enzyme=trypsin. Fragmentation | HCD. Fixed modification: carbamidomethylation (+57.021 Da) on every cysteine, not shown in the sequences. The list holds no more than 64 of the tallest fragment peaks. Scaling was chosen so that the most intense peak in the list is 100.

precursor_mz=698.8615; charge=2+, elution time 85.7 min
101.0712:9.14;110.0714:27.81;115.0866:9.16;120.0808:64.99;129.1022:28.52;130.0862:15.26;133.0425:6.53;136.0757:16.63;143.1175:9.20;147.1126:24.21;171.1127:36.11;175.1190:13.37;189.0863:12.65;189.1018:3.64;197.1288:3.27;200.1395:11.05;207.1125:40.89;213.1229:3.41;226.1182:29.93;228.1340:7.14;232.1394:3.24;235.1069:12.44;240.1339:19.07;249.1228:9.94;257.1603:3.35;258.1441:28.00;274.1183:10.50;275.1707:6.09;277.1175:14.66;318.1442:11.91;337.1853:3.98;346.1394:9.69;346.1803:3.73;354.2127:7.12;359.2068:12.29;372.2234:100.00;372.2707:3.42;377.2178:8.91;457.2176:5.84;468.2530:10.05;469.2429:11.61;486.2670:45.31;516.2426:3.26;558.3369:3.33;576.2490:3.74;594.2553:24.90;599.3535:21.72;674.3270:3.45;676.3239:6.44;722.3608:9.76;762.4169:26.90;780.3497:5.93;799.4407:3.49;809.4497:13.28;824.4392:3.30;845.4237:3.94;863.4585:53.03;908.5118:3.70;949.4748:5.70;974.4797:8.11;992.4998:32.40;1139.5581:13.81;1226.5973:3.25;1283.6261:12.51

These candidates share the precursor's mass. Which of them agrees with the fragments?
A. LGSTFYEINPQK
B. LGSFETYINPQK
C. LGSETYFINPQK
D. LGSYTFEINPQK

It's B: LGSFETYINPQK. The number of matched b and y ions is 10 for A, 13 for B, 10 for C and 10 for D.

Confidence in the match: secure, 99%
Fragment matches:
  147.1126 y1
  275.1707 y2
  372.2234 y3
  486.2670 y4
  599.3535 y5
  762.4169 y6
  863.4585 y7
  992.4998 y8
  1139.5581 y9
  1226.5973 y10
  1283.6261 y11
  171.1127 b2
  258.1441 b3
  129.1022 y1-H2O
  130.0862 y1-NH3
  257.1603 y2-H2O
  354.2127 y3-H2O
  468.2530 y4-H2O
  469.2429 y4-NH3
  240.1339 b3-H2O
  516.2426 b5-H2O
  780.3497 b7-H2O
  143.1175 a2
  200.1395 int(IN-CO)
  207.1125 int(SF-CO)
  226.1182 int(PQ)
  228.1340 int(IN)
  235.1069 int(SF)
  249.1228 int(FE-CO)
  277.1175 int(FE)
  101.0712 imm. Q
  120.0808 imm. F
  136.0757 imm. Y